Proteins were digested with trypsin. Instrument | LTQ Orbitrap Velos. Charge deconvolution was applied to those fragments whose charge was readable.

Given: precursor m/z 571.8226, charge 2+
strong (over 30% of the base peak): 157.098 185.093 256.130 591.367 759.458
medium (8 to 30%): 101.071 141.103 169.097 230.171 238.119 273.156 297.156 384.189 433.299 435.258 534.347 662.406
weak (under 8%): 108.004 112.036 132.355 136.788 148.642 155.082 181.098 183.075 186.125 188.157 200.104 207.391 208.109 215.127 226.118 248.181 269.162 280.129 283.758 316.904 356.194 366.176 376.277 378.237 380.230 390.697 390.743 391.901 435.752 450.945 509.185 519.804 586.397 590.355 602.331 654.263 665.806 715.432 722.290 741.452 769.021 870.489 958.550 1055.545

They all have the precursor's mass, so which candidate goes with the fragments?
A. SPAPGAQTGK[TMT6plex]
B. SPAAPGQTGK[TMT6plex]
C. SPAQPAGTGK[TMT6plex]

Select C (SPAQPAGTGK[TMT6plex]).

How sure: 0.99
Assignments: 759.458: y6 | 185.093: b2 | 256.130: b3 | 157.098: a2 | 591.367: y4 | 662.406: y5 | 297.156: PAQ internal | 433.299: y2 | 238.119: b3-H2O | 230.171: cleaved tag | 141.103: PA-CO internal | 169.097: PA internal | 384.189: b4 | 101.071: Imm-Q | 534.347: y3 | 435.258: y7-H2O++ | 376.277: y1 | 870.489: y7-NH3 | 741.452: y6-H2O | 226.118: QP internal | 380.230: y6++ | 958.550: y8 | 356.194: a4 | 366.176: b4-H2O | 435.752: y7-NH3++ | 200.104: AQ internal